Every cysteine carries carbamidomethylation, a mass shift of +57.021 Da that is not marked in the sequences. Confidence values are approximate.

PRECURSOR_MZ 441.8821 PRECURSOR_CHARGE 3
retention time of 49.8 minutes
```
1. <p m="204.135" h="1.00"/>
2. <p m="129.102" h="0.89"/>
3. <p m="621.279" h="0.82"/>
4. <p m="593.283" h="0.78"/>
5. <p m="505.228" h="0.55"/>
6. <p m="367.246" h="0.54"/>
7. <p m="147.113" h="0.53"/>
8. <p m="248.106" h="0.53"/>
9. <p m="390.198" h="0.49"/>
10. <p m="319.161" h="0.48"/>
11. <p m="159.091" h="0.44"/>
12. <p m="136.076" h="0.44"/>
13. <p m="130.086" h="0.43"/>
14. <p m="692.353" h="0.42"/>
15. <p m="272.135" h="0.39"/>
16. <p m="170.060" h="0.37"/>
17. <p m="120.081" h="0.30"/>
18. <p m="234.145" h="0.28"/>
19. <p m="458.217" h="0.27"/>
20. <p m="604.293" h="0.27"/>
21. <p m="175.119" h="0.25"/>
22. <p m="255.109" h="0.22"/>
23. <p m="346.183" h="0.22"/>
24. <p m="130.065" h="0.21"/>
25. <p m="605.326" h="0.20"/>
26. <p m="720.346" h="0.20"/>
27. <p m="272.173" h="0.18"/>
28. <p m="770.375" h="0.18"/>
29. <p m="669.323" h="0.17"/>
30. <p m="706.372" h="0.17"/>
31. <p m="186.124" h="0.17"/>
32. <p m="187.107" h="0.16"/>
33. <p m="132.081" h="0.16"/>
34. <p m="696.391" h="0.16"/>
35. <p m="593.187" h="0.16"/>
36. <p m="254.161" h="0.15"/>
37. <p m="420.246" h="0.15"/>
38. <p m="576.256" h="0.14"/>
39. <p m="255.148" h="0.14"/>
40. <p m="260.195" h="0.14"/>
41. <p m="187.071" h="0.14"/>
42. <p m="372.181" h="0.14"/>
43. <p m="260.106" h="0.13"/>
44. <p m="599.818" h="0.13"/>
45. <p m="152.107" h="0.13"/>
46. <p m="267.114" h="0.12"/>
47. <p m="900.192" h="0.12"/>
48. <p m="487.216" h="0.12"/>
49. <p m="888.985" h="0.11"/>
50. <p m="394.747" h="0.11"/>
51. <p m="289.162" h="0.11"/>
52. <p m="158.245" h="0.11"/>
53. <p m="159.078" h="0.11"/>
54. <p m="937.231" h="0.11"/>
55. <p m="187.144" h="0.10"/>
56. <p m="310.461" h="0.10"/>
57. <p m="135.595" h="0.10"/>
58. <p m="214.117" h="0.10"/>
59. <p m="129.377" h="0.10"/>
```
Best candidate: RDWYVVDADGK
Probability correct: 99%
Other candidates: none
Mods: none | Theoretical neutral mass: 1322.6255 Da | Explained intensity: 58% | Bonds covered: 9 of 10 | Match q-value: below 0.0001 | Protein: Large ribosomal subunit protein uL13 (rplM, B4EXL9) | Protein positions: 13-23 | Organism: Proteus mirabilis | Precursor neutral mass: 1322.624 Da | Order not shown by the fragments: R1-D2
Peaks accounted for: 129.102: y1-18, 130.086: y1-17, 136.076: immonium Y, 147.113: y1, 159.078: internal-DA-28, 159.091: immonium W, 186.124: y2-18, 187.071: internal-DA, 187.107: y2-17, 204.135: y2, 255.109: b2-17, 272.135: b2, 319.161: y3, 390.198: y4, 458.217: b3, 487.216: y5-18, 505.228: y5, 593.283: a4, 604.293: y6, 621.279: b4, 692.353: a5, 720.346: b5

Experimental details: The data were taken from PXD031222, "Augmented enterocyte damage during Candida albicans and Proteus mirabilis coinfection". Organisms in this study: Candida albicans and Proteus mirabilis HI4320. Sample details: strain: HI4320; medium: KBM cell culture medium; treatment: none (unconditioned medium); time: 5 h. The peptides result from digestion with trypsin. Spectrometer: Q Exactive HF.